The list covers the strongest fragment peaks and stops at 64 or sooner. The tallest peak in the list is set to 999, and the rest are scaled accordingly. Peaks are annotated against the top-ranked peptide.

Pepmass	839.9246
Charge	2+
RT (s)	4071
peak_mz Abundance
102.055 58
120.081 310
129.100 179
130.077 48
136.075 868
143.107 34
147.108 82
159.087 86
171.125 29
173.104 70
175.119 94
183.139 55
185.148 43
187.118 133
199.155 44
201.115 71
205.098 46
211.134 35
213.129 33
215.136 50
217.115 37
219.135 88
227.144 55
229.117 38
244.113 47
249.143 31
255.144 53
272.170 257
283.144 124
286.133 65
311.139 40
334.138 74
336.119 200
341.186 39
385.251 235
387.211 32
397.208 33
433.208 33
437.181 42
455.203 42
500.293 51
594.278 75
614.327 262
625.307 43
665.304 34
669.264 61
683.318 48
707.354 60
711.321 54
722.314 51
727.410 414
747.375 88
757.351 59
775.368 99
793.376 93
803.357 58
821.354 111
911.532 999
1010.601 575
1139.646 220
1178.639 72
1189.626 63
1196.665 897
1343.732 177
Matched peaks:
102.055,Imm-E
120.081,Imm-F
136.075,Imm-Y
175.119,y_1
205.098,FG internal
229.117,EV internal
255.144,y_2-NH3
272.170,y_2
283.144,YF-CO internal
311.139,YF internal
334.138,FGE internal
336.119,b_3
433.208,FGEV internal
614.327,y_5
727.410,y_6
821.354,b_8-H2O
911.532,y_8
1010.601,y_9
1139.646,y_10
1196.665,y_11
1343.732,y_12
Peptide: GDYFGEVALLNDLPR
Confidence in the match: 0.99
PTMs: none | Elemental formula: C76H115N19O24 | Explained intensity: 68% | Bonds covered: 9 of 14 | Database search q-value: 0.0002

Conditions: Proteins were digested with trypsin.